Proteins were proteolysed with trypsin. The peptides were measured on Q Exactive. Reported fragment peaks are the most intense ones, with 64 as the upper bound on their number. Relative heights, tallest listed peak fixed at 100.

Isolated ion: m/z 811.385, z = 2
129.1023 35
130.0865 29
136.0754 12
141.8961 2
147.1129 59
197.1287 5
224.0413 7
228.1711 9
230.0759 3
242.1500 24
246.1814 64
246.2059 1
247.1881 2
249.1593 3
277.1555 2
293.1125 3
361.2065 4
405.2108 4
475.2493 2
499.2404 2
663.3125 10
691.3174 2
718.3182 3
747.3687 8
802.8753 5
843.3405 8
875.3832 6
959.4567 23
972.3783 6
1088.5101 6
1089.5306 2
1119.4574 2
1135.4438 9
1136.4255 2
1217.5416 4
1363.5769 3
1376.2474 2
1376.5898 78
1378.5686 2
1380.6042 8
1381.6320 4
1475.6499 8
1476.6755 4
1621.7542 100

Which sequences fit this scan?
GAIYEGRPN(deam)GMNDVK
Posterior probability: 98%
Runners-up: none

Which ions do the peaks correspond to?
129.1023 [y_1-H2O]; 130.0865 [y_1-NH3]; 136.0754 [imm Y]; 147.1129 [y_1]; 228.1711 [y_2-H2O]; 230.0759 [int. ND]; 242.1500 [b_3]; 246.1814 [y_2]; 249.1593 [int. IY-CO]; 277.1555 [int. IY]; 293.1125 [int. YE]; 361.2065 [y_3]; 405.2108 [b_4]; 475.2493 [y_4]; 663.3125 [y_6]; 747.3687 [b_7]; 802.8753 [parent-NH3++]; 875.3832 [y_8]; 959.4567 [b_9]; 1088.5101 [y_10]; 1217.5416 [y_11]; 1363.5769 [y_12-NH3]; 1376.5898 [b_13]; 1380.6042 [y_12]; 1475.6499 [b_14]; 1476.6755 [y_13-NH3]; 1621.7542 [parent]

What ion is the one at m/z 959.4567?
mz=959.4567; ion=b_9; description=the first 9 residues (GAIYEGRPN), charge 1+

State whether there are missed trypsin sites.
No missed cleavages.

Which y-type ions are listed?
y1, y2, y3, y4, y6, y8, y10, y11 and y12.

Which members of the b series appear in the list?
b3, b4, b7, b9, b13 and b14.